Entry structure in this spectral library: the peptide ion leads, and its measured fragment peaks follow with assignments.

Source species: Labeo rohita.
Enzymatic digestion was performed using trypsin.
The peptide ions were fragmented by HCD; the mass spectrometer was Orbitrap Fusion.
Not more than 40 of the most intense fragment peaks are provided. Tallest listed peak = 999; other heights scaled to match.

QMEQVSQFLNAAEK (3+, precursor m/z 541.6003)
101.07 219 a1
120.08 999 imm F
129.10 191 y1-H2O
147.11 189 y1
167.08 202
173.13 205
173.47 357
185.16 133
198.09 119 internal SQ-H2O
201.12 135
216.10 202 internal SQ
228.13 158 internal QV
233.16 151
240.10 144 internal EQ-H2O
243.08 117 b2-NH3
258.11 203 internal EQ
258.14 144 y2-H2O
260.10 125 b2
276.15 170 y2
299.17 125 internal LNA
343.15 152
347.19 242 y3
372.12 156 b3-NH3
389.15 315 b3
418.23 273 y4
499.19 372 b4-H2O
500.18 215
515.24 154 y5-NH3
517.20 601 b4
532.27 881 y5
598.26 155 b5-H2O
599.25 215 b5-NH3
616.27 290 b5
645.35 846 y6
685.29 163 b6-H2O
792.42 870 y7
813.36 116 b7-H2O
903.45 275 y8-NH3
920.47 204 y8
1007.51 124 y9
Confidence: 99%

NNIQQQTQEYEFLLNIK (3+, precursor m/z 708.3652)
101.07 148 imm Q
102.05 137 imm E
120.08 399 imm F
136.07 769 imm Y
147.11 233 y1
173.46 343
173.48 529
177.10 212
212.06 140 b2-NH3
217.13 589
228.13 186 internal NI
229.09 999 b2
230.11 176 internal QT
245.13 570
260.19 132 y2
265.12 208 internal EY-CO
290.18 162
293.11 155 internal EY
314.18 163 a3
333.18 118
342.17 576 b3
374.24 467 y3
449.22 132
469.20 134
470.23 134 b4
487.32 487 y4
600.40 284 y5
601.39 127
727.43 513
747.47 476 y6
838.46 170
855.49 209
856.51 116
876.51 354 y7
1025.59 356
1039.57 452 y8
1077.55 566
1168.61 239 y9
1172.65 491
1319.75 138
Confidence: 99%

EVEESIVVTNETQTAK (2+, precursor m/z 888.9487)
146.65 86
146.66 304
173.47 360
183.11 130
201.12 262 a2
211.11 114 b2-H2O
229.12 142 b2
259.09 161 internal EE
283.14 98
319.20 105 y3
328.11 185 internal EES-H2O
340.15 133 b3-H2O
346.12 107 internal EES
358.16 182 b3
414.23 89 internal VVTN
441.20 91
487.20 97 b4
538.21 102
540.26 106
548.30 113 y5
555.27 90
556.22 284 b5-H2O
574.24 127 b5
651.30 86
659.32 90 a6
669.31 196 b6-H2O
687.32 107 b6
741.36 105
768.37 101 b7-H2O
786.38 116 b7
791.39 172 y7
845.47 222
867.47 105
871.46 142
892.43 675 y8
991.50 809 y9
1090.57 999 y10
1203.65 208 y11
1290.68 222 y12
1419.71 138 y13
Confidence: 99%

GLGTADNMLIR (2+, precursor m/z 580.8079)
120.08 238
129.10 90
131.08 89 internal GT-CO
133.06 73
143.12 999 a2
159.07 117 internal GT
171.11 275 b2
173.13 128
173.48 92
175.12 290 y1
187.11 188
201.12 152
212.10 75
215.10 99
219.15 121
228.13 116 b3
232.13 99
247.14 94
288.20 153 y2
298.14 274
316.15 121
348.19 204
349.19 367
373.69 193
397.21 71
401.28 129 y3
486.75 214 y9-H2O 2+
532.33 106 y4
537.34 82
559.32 72
563.29 90
571.80 169 precursor-H2O 2+
646.36 460 y5
746.38 641
761.39 516 y6
832.43 624 y7
933.48 203 y8
946.49 89
972.49 146 y9-H2O
990.50 903 y9
Confidence: 99%